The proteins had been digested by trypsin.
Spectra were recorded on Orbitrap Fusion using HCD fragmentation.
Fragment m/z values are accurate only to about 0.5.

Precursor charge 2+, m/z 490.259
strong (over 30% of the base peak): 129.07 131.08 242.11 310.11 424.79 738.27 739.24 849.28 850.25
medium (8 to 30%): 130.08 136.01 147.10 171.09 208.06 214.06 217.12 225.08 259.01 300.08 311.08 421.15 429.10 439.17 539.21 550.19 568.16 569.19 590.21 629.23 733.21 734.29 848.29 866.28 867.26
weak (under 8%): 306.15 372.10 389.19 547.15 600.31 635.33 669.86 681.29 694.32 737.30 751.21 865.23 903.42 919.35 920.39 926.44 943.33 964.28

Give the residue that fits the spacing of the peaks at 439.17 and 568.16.
For a gap of 128.99, the match is glutamate (E), with residue mass 129.04.

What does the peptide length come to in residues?
Residues: 8.

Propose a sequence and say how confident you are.
1. LQGIEEYK | near certain

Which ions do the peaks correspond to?
mz,ion
129.07,y1-H2O
136.01,imm Y
147.10,y1
214.06,a2
225.08,b2-NH3
242.11,b2
310.11,y2
421.15,y3-H2O
424.79,y7-H2O++
439.17,y3
550.19,y4-H2O
568.16,y4
569.19,y4 isotope
681.29,y5
738.27,y6
739.24,y6 isotope
848.29,y7-H2O
866.28,y7
867.26,y7 isotope

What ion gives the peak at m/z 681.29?
m/z 681.29 is due to y5, that is, the last 5 residues (IEEYK), charge 1+.